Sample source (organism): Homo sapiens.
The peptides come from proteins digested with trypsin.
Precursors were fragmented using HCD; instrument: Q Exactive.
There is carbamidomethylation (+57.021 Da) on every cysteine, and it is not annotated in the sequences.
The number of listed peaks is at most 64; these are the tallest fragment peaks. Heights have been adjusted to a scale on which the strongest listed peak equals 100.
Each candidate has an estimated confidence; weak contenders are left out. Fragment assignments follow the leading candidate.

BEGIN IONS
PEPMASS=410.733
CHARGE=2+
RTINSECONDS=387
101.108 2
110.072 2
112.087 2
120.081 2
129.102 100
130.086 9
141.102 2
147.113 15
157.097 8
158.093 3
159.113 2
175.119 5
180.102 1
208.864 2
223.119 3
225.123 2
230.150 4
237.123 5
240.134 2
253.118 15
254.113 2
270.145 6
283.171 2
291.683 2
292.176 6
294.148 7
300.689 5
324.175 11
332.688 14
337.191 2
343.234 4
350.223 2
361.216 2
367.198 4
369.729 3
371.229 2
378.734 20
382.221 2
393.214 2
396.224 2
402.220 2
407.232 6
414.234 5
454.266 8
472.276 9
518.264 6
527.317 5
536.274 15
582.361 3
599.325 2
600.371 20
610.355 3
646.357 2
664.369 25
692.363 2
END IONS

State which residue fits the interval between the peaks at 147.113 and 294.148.
Subtraction gives 147.035, which matches the residue mass of methionine (M) with oxidation (147.035).

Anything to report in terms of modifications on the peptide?
Yes, list oxidation on M6.

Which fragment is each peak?
101.11 -> immonium K, 129.10 -> a2+, 130.09 -> y1-NH3+, 147.11 -> y1+, 157.10 -> b2+, 230.15 -> y2-CH4SO+, 294.15 -> y2+, 300.69 -> y5-CH4SO++, 324.18 -> y5-NH3++, 332.69 -> y5++, 343.23 -> y3-CH4SO+, 350.22 -> y6-CH4SO++, 371.23 -> int. KEL, 378.73 -> precursor-CH4SO++, 382.22 -> y6++, 396.22 -> b4-H2O+, 402.22 -> precursor-NH3++, 407.23 -> y3+, 414.23 -> b4+, 472.28 -> y4-CH4SO+, 518.26 -> y4-H2O+, 527.32 -> b5+, 536.27 -> y4+, 600.37 -> y5-CH4SO+, 610.36 -> b6-CH4SO+, 646.36 -> y5-H2O+, 664.37 -> y5+

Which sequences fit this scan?
GVKELM[Oxidation]K
Estimated confidence: very strong

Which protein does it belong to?
Dystrophin (DMD, P11532), residues 2730 to 2736.

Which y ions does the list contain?
y1, y2, y3, y4, y5 and y6.